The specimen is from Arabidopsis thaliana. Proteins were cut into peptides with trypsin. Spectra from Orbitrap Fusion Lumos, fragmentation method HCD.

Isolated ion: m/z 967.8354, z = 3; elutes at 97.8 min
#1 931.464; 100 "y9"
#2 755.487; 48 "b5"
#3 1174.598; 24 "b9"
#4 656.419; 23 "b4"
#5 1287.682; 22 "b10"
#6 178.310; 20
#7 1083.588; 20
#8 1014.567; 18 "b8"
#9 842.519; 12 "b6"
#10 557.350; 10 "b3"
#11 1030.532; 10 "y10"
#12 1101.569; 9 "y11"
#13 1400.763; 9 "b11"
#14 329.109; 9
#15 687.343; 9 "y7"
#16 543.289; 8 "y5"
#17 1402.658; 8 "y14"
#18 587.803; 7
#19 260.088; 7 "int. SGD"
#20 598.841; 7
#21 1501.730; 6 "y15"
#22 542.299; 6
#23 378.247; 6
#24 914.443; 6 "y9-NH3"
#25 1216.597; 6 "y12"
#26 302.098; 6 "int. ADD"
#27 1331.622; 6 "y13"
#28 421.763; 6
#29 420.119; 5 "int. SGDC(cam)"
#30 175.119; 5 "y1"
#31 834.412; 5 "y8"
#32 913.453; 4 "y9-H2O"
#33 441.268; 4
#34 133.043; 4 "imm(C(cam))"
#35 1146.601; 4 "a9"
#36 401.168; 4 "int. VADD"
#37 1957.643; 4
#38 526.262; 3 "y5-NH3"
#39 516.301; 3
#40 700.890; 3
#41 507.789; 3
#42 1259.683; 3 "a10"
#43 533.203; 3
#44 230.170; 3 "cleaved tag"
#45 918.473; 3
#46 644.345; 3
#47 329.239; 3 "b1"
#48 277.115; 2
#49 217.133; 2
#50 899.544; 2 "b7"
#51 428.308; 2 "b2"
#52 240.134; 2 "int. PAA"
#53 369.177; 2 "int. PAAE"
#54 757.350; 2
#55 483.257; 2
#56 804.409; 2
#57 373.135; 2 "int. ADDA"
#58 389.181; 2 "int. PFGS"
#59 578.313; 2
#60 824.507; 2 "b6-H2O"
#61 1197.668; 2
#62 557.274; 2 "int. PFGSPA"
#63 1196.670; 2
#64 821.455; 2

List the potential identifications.
(tmt)-VVEVVSGDC(cam)LIVADDAVPFGSPAAER
Match probability: 99%